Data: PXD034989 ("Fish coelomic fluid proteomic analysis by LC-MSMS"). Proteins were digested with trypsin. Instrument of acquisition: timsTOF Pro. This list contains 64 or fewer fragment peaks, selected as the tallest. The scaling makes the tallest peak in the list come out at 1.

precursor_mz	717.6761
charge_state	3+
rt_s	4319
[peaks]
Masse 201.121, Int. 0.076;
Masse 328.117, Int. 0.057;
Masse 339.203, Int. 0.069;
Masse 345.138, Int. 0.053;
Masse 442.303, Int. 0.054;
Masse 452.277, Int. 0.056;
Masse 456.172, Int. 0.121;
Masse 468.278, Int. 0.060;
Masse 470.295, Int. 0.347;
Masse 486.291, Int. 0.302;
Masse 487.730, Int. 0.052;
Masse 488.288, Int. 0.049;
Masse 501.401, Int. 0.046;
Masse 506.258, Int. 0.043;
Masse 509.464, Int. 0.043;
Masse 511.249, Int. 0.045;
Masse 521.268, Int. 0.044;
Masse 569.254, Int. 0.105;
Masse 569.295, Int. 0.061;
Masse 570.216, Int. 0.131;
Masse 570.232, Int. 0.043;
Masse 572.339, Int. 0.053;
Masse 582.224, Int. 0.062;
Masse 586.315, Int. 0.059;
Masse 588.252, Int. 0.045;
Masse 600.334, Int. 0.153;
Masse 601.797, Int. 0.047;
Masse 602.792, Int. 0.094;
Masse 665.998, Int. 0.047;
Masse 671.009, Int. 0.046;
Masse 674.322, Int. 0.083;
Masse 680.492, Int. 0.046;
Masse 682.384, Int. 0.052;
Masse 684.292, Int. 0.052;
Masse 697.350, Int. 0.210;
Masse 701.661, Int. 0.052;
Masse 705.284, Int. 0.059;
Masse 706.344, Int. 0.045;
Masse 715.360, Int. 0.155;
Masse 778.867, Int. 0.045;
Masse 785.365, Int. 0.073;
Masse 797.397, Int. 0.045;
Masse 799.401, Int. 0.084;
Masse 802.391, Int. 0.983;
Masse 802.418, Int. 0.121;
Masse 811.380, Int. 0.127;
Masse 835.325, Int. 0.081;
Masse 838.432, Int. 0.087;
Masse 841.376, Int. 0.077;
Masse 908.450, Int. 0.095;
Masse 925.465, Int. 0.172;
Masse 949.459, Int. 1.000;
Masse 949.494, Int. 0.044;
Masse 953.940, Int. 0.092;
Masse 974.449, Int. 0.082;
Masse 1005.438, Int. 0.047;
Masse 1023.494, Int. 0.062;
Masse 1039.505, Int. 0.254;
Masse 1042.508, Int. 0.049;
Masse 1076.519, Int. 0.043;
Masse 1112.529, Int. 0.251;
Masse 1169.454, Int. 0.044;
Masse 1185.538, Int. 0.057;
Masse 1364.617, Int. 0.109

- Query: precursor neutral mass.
  Subtract 1.00728 from the m/z and multiply the result by 3: 2150.006 Da.

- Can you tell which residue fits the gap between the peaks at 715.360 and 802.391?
  Gap 87.031: serine (S), residue mass 87.032.

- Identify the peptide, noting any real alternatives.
  DIKIPDDQNYFSDNPLEK (99%)

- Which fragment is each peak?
  486.291	y4
600.334	y5
715.360	y6
802.391	y7
949.459	y8
1112.529	y9
841.376	y14^2
470.295	b4
682.384	b6
797.397	b7
925.465	b8
1039.505	b9
601.797	b10^2
468.278	y4-H2O
697.350	y6-H2O
785.365	y7-NH3
339.203	b3-H2O
511.249	b9-H2O^2
1185.538	b10-NH3
201.121	a2
442.303	a4
456.172	int(PDDQ)
570.216	int(PDDQN)

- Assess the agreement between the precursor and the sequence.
  The theoretical value, m/z 717.6795, yields a relative error of -4.8 ppm.